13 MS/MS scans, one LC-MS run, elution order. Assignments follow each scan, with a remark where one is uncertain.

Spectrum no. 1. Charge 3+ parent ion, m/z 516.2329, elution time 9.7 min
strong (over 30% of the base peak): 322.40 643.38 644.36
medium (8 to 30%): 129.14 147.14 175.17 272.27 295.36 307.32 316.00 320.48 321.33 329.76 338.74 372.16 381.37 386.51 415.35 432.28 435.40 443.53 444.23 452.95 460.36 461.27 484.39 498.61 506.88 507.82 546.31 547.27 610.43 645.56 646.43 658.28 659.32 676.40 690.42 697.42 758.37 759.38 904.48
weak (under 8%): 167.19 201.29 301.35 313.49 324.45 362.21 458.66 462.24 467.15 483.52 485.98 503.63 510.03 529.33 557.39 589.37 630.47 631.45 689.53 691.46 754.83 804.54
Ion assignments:
mz,ion
175.17,y1
272.27,y2
295.36,b4^2
322.40,y5^2
338.74,b5^2
432.28,y3
452.95,b7^2
461.27,b3
529.33,y4-NH3
546.31,y4
547.27,y4 M+1
589.37,b4
643.38,y5
644.36,y5 M+1
676.40,b5
758.37,y6
904.48,b7
Plausible peptides:
- EH[+57.0215]HQSLDPNC[+57.0215]PR (tentative)
- EHH[+57.0215]QSLDPNC[+57.0215]PR (speculative)
- E[+57.0215]HHQSLDPNC[+57.0215]PR (speculative)
The peaks do not settle the modification site.

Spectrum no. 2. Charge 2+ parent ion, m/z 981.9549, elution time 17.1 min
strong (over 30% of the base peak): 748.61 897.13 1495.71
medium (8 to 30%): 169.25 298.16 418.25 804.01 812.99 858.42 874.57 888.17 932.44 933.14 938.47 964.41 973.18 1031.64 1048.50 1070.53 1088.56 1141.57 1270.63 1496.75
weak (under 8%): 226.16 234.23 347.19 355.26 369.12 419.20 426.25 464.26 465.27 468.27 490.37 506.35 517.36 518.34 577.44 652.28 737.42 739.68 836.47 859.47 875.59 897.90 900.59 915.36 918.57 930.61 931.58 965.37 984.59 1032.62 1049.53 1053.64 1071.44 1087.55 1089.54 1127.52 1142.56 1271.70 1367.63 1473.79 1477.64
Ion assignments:
mz,ion
234.23,y2
468.27,b5
506.35,y6
577.44,y7
748.61,y16^2
804.01,y17-H2O^2
812.99,y17^2
836.47,y10
888.17,y19-H2O^2
897.13,y19^2
932.44,y20^2
973.18,precursor-H2O^2
1070.53,y12
1071.44,y12 M+1
1127.52,b11
1141.57,y13
1142.56,y13 M+1
1270.63,y14
1271.70,y14 M+1
1477.64,y16-H2O
1495.71,y16
Plausible peptides:
- VAPAEPQEAPDSTAAGGSASK, carrying a sodium ion in place of a proton (+21.982 Da) at an undetermined site (good)

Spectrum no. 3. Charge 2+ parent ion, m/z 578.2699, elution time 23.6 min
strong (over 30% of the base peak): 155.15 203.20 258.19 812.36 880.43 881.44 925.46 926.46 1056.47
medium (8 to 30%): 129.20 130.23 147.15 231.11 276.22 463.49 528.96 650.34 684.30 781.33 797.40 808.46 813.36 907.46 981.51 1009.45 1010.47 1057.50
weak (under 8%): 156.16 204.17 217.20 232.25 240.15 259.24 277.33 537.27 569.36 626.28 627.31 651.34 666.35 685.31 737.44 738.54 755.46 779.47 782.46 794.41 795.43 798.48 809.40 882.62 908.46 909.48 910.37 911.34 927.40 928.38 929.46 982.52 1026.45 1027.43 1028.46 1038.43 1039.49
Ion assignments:
mz,ion
129.20,y1-H2O
147.15,y1
203.20,a2
231.11,b2
258.19,y2-H2O
276.22,y2
463.49,y8^2
528.96,y9^2
569.36,precursor-H2O^2
666.35,b6
755.46,y6
794.41,y7-H2O
812.36,y7
813.36,y7 M+1
880.43,b8
881.44,b8 M+1
907.46,y8-H2O
925.46,y8
926.46,y8 M+1
981.51,a9
1009.45,b9
1010.47,b9 M+1
1038.43,y9-H2O
1056.47,y9
1057.50,y9 M+1
Plausible peptides:
- VMIGENVDEK with a sodium ion in place of a proton (+21.982 Da) (unlocalised) (good)

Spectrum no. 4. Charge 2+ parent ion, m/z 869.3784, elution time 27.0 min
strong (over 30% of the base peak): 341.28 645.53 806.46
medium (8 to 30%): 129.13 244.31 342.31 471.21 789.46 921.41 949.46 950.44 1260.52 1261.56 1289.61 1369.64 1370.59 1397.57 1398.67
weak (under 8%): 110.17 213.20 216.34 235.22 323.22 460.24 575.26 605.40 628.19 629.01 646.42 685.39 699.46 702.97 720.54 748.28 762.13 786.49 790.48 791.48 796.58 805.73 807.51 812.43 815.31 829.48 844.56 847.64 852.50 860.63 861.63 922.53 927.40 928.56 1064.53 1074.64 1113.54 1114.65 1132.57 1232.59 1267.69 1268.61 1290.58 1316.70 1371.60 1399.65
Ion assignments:
mz,ion
110.17,imm(H)
129.13,y1-H2O
244.31,y2
323.22,y3-H2O
341.28,y3
460.24,y4-H2O
575.26,a6
645.53,y11^2
702.97,y12^2
852.50,y7-H2O
1132.57,b10
1232.59,a11
1260.52,b11
1261.56,b11 M+1
1289.61,y11
1290.58,y11 M+1
1369.64,a12
1397.57,b12
1398.67,b12 M+1
Plausible peptides:
- GEFDPGQDTYQHPPK and a sodium ion in place of a proton (+21.982 Da), position not fixed by the fragments (good)

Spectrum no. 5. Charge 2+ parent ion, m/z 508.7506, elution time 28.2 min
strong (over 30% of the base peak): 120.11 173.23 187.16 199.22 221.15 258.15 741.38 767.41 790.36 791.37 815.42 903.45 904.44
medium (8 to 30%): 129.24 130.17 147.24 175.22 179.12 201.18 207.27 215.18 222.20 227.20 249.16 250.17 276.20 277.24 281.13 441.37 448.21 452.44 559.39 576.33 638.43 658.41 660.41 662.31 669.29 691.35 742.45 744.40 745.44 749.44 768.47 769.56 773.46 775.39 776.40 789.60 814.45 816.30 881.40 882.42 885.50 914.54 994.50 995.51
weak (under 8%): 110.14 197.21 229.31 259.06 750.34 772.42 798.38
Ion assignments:
mz,ion
147.24,y1
199.22,a2
227.20,b2
258.15,y2-H2O
276.20,y2
441.37,b4
452.44,y7^2
576.33,y4
691.35,y5
741.38,b6
742.45,b6 M+1
772.42,y6-H2O
790.36,y6
791.37,y6 M+1
903.45,y7
904.44,y7 M+1
Plausible peptides:
- ILVDYDEK, carrying a sodium ion in place of a proton (+21.982 Da) at an undetermined site (good)

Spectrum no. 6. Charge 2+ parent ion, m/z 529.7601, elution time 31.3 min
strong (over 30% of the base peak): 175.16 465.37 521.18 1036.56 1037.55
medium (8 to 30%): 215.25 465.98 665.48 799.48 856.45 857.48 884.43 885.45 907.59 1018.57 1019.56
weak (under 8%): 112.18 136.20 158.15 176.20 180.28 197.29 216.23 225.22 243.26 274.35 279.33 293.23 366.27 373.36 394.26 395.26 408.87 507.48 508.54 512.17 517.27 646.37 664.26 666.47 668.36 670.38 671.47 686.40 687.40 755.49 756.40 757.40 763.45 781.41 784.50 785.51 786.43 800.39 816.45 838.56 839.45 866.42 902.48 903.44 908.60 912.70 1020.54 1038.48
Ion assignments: no assignments
Plausible peptides: unassigned

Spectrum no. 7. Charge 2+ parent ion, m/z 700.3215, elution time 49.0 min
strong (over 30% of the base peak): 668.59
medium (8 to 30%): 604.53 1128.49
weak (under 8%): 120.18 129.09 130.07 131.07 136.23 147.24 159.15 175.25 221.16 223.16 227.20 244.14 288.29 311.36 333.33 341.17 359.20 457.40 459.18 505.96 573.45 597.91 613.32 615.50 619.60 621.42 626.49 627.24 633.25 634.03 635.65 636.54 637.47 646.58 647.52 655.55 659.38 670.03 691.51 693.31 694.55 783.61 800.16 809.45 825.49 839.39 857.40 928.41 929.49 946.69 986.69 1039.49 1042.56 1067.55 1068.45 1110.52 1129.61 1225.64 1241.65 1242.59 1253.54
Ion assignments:
mz,ion
129.09,y1-H2O
131.07,a2
147.24,y1
333.33,y2
341.17,b4-H2O
691.51,precursor-H2O^2
809.45,b8
928.41,y7
929.49,y7 M+1
1039.49,a10
1067.55,b10
1068.45,b10 M+1
1110.52,y9-H2O
1128.49,y9
1129.61,y9 M+1
1241.65,y10
1242.59,y10 M+1
1253.54,b11
Plausible peptides:
- SAISIAEDEEWK + a sodium ion in place of a proton (+21.982 Da) (site open) (fair)
- SAISLAEDEEWK, carrying a sodium ion in place of a proton (+21.982 Da) at an undetermined site (speculative)
Leucine and isoleucine cannot be told apart here.

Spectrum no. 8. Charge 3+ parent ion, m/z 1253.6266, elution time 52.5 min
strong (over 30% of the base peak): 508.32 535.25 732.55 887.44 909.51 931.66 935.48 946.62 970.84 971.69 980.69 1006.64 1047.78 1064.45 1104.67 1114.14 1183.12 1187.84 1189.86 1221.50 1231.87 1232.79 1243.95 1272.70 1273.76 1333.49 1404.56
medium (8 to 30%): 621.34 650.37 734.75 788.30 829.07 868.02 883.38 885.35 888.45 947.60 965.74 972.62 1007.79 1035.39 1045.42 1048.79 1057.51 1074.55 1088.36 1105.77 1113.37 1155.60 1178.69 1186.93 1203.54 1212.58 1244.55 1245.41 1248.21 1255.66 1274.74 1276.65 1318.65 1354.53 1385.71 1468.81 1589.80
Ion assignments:
mz,ion
508.32,b5
621.34,b6
732.55,y7
885.35,b17^2
909.51,y17^2
946.62,y9
947.60,y9 M+1
970.84,b19^2
1006.64,b20^2
1074.55,y10
1186.93,b23^2
1221.50,y24^2
1243.95,b24^2
1255.66,y12-NH3
1272.70,y12
1273.76,y12 M+1
1385.71,y13
Plausible peptides:
- VISHAISEHVEDAGVHSGDATLM[+15.9949]LPTQTISQGAIEK with an M+1 precursor (fair)

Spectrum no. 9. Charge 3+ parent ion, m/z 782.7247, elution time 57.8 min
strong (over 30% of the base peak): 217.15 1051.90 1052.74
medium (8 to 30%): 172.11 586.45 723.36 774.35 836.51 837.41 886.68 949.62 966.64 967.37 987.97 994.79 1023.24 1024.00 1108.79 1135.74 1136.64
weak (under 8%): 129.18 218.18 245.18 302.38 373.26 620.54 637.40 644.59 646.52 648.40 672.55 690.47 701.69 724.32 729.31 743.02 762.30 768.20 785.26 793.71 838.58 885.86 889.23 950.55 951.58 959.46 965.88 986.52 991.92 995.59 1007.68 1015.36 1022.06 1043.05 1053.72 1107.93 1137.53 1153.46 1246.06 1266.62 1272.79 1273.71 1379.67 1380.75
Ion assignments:
mz,ion
129.18,y1-H2O
217.15,a2
245.18,b2
373.26,y3
586.45,y5
672.55,y11^2
723.36,y6
724.32,y6 M+1
793.71,y13^2
836.51,y7
949.62,y8
950.55,y8 M+1
987.97,b18^2
994.79,y17^2
1023.24,y18^2
1051.90,y19^2
1135.74,y9
1272.79,y10
1273.71,y10 M+1
1379.67,b13-H2O
1380.75,b13-H2O M+1
Plausible peptides:
- MLGGGC[+57.0215]GQELAHWIIHGRPEK (firm)

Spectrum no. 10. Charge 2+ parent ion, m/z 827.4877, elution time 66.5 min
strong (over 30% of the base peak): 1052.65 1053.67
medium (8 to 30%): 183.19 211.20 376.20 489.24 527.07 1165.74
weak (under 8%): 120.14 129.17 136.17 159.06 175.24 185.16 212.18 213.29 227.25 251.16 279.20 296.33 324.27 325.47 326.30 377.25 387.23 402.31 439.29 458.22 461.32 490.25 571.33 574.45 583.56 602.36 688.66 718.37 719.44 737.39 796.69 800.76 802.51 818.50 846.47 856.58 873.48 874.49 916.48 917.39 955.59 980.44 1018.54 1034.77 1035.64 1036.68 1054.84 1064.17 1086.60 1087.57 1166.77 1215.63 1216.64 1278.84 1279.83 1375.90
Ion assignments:
mz,ion
136.17,imm(Y)
175.24,y1
251.16,a2
279.20,b2
376.20,b3
377.25,b3 M+1
402.31,y3
461.32,a4
489.24,b4
490.25,b4 M+1
527.07,y9^2
583.56,y10^2
602.36,b5
818.50,precursor-H2O^2
856.58,y7
955.59,y8
1035.64,y9-NH3
1036.68,y9-NH3 M+1
1052.65,y9
1053.67,y9 M+1
1165.74,y10
1166.77,y10 M+1
1278.84,y11
1279.83,y11 M+1
1375.90,y12
Plausible peptides:
- DYPLIPVGK[+57.0215]LVLNR (fair)

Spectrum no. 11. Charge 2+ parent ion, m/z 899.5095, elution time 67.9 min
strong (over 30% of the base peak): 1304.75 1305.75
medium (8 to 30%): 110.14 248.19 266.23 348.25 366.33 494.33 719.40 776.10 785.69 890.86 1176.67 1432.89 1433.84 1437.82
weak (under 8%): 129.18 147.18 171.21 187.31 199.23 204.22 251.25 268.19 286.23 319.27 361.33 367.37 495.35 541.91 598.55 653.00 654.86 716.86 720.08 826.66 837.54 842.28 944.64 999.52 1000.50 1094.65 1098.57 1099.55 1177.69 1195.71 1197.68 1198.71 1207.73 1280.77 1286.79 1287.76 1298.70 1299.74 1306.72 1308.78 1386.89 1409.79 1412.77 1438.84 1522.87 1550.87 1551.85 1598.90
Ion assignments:
mz,ion
110.14,imm(H)
129.18,y1-H2O
147.18,y1
248.19,y2
348.25,b3-H2O
361.33,y3
366.33,b3
367.37,b3 M+1
494.33,b4
495.35,b4 M+1
653.00,y11^2
719.40,b12^2
776.10,b13^2
785.69,y13^2
842.28,y14^2
890.86,precursor-H2O^2
1094.65,y9
1195.71,b10
1207.73,y10
1280.77,a11
1286.79,y11-H2O
1304.75,y11
1305.75,y11 M+1
1308.78,b11
1409.79,a12
1432.89,y12
1433.84,y12 M+1
1437.82,b12
1438.84,b12 M+1
1522.87,a13
1550.87,b13
Plausible peptides:
- DLHKPIQEVIIELTK + a sodium ion in place of a proton (+21.982 Da) (site open) (good)

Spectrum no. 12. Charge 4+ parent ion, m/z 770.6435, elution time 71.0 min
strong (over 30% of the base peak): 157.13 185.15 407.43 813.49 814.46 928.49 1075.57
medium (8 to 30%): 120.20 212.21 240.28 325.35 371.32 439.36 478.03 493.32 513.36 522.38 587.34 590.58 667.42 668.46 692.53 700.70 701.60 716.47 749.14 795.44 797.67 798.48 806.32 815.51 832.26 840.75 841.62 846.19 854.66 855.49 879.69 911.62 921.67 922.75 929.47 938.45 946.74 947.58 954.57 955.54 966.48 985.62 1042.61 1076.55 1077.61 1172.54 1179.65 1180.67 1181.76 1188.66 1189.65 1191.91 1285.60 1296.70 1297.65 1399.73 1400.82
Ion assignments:
mz,ion
120.20,imm(F)
157.13,a2
185.15,b2
371.32,a4
407.43,y7^2
522.38,y4
716.47,y6
795.44,y7-H2O
813.49,y7
814.46,y7 M+1
879.69,y15^2
928.49,y8
929.47,y8 M+1
946.74,b17^2
1075.57,y9
1188.66,y10
1191.91,y20^2
1285.60,y11-NH3
1399.73,y12
1400.82,y12 M+1
Plausible peptides:
- ALLTSVLHDDKEFPNPNIFDPGHFLDK (firm)

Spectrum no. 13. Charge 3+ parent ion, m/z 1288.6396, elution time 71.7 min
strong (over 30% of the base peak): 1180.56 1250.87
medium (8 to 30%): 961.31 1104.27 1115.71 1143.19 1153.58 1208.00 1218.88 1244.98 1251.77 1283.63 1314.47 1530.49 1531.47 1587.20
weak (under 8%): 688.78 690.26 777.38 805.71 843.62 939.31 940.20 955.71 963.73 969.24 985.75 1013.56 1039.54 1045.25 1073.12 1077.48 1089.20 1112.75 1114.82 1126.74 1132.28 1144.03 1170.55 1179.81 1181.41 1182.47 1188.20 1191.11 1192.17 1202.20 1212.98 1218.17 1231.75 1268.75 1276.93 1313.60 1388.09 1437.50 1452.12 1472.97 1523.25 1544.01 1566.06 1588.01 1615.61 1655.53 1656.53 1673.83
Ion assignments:
mz,ion
1132.28,y20^2
1153.58,b31^3
1218.88,b23^2
1313.60,y10
1530.49,y27^2
1587.20,y28^2
1655.53,y29^2
Plausible peptides:
- DPNPMHIDATFNIIGPGIVLSNPDRPC[+57.0215]HQIDLFK, carrying a sodium ion in place of a proton (+21.982 Da) at an undetermined site (tentative)

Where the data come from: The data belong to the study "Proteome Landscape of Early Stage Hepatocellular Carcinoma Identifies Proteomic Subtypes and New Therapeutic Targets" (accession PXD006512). Sample: Homo sapiens. The sample was digested using trypsin. Precursors were fragmented using HCD; instrument: Orbitrap Fusion. MS2 resolution: low (0.5 m/z tolerance).